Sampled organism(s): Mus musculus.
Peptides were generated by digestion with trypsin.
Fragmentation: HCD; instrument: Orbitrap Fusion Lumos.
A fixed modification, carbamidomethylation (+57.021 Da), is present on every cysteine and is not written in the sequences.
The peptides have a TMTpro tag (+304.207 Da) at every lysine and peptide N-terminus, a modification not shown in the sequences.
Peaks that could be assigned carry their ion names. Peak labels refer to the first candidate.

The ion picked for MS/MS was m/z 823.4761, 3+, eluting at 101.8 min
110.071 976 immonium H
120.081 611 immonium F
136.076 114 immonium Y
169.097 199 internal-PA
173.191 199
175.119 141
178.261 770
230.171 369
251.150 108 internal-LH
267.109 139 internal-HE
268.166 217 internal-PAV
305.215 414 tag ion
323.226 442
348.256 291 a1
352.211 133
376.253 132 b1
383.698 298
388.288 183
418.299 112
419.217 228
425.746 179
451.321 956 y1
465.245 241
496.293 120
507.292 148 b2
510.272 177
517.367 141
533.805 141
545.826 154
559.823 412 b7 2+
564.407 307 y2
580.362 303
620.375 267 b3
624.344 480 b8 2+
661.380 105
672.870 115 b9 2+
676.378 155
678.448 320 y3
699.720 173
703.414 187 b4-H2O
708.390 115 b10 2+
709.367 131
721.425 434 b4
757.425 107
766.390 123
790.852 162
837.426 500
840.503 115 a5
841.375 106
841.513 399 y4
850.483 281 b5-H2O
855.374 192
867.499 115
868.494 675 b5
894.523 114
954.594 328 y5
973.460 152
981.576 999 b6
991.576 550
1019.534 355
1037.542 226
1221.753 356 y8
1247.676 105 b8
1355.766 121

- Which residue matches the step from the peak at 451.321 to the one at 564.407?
  The difference is 113.086, which corresponds to leucine or isoleucine (L/I), residue mass 113.084.

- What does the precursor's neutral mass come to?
  Computed: 2467.406 Da. Method: (m/z − 1.00728) × 3.

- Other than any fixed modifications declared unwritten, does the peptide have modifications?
  No, none to report.

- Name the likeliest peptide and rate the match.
  #1 AMLTFLHEPAVLYNLK | 99%

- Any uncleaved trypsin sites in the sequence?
  None.

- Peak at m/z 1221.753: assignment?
  mz=1221.753; ion=y8; description=the last 8 residues (PAVLYNLK), charge 1+